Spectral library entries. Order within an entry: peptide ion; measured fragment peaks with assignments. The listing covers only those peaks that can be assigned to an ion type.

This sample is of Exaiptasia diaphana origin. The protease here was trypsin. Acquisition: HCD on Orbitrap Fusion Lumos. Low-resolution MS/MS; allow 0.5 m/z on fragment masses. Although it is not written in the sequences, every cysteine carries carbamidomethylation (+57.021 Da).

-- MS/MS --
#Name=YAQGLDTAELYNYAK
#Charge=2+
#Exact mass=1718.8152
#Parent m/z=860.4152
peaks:
129.1: 72 (y(1)-H2O) / 147.1: 44 (y(1))
200.0: 50 (y(2)-H2O) / 207.0: 86 (a(2))
218.1: 51 (y(2)) / 235.1: 63 (b(2))
363.1: 37 (b(3) or y(3)-H2O) / 381.2: 44 (y(3))
420.1: 31 (b(4)) / 495.2: 75 (y(4))
496.2: 28 (y(4) isotope) / 505.3: 28 (a(5))
658.2: 79 (y(5)) / 659.2: 32 (y(5) isotope)
771.3: 68 (y(6)) / 772.2: 36 (y(6) isotope)
900.3: 65 (y(7)) / 901.4: 37 (y(7) isotope)
971.4: 68 (y(8)) / 972.4: 45 (y(8) isotope)
1072.4: 74 (y(9)) / 1073.4: 55 (y(9) isotope)
1187.4: 100 (y(10)) / 1188.4: 75 (y(10) isotope)
1357.5: 47 (y(12))
Assignment confidence: confident, 99%

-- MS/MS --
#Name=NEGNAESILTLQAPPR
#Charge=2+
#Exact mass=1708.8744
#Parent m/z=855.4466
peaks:
175.1: 35 (y(1)) / 216.1: 29 (a(2))
244.1: 47 (b(2)) / 272.2: 16 (y(2))
284.1: 16 (b(3)-NH3) / 301.1: 20 (b(3))
352.1: 21 (y(3)-NH3) / 369.1: 75 (y(3))
370.1: 26 (y(3) isotope) / 415.1: 20 (b(4))
440.2: 37 (y(4)) / 486.1: 23 (b(5))
568.3: 34 (y(5)) / 681.3: 35 (y(6))
782.3: 64 (y(7)) / 783.3: 28 (y(7) isotope)
846.5: 20 (p-H2O 2+) / 895.4: 92 (y(8))
896.4: 46 (y(8) isotope) / 1008.5: 31 (y(9))
1009.6: 22 (y(9) isotope) / 1012.4: 18 (b(10)-NH3)
1095.5: 100 (y(10)) / 1096.5: 49 (y(10) isotope)
1224.5: 49 (y(11)) / 1225.6: 29 (y(11) isotope)
1295.6: 19 (y(12))
Assignment confidence: confident, 99%

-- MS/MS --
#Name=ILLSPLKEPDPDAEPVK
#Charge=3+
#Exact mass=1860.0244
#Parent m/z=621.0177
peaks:
129.1: 80 (y(1)-H2O) / 147.1: 38 (y(1))
199.1: 100 (a(2)) / 209.1: 60 (b(2)-H2O)
227.1: 87 (b(2)) / 343.2: 48 (y(3))
378.3: 34 (y(7) 2+) / 383.1: 46 (b(7) 2+)
525.3: 60 (y(5)-H2O) / 641.3: 37 (y(6)-NH3)
660.3: 86 (b(12) 2+) / 755.3: 71 (y(7))
756.3: 37 (y(7) isotope) / 761.5: 56 (y(14) 2+)
818.2: 61 (y(15) 2+) / 874.5: 33 (y(16) 2+)
967.4: 83 (y(9)) / 968.3: 43 (y(9) isotope)
Assignment confidence: confident, 99%